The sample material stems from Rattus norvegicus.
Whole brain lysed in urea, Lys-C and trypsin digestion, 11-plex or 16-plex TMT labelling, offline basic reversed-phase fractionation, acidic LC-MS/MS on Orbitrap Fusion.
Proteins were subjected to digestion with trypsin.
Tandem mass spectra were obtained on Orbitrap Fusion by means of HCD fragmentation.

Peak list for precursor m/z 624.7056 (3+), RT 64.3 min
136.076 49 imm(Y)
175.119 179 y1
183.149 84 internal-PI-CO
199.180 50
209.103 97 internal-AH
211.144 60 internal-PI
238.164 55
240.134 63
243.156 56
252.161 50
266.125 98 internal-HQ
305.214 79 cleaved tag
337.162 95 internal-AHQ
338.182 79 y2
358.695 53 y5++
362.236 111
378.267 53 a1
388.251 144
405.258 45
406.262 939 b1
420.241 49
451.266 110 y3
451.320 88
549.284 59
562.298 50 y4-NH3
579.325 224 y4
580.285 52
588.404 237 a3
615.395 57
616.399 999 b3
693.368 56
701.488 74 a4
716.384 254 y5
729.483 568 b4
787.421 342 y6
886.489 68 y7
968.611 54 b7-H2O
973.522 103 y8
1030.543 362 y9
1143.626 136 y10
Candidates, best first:
- [TMTpro]-TPILLGSVAHQIYR (confidence 99%)
Monoisotopic mass: 1871.0954 Da
Error: -0.2 ppm
Share of listed intensity explained: 85%
Cleavages seen: 12 of 13
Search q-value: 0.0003
Observed mass: 1871.095 Da
Residues the ladder does not order: P2-I3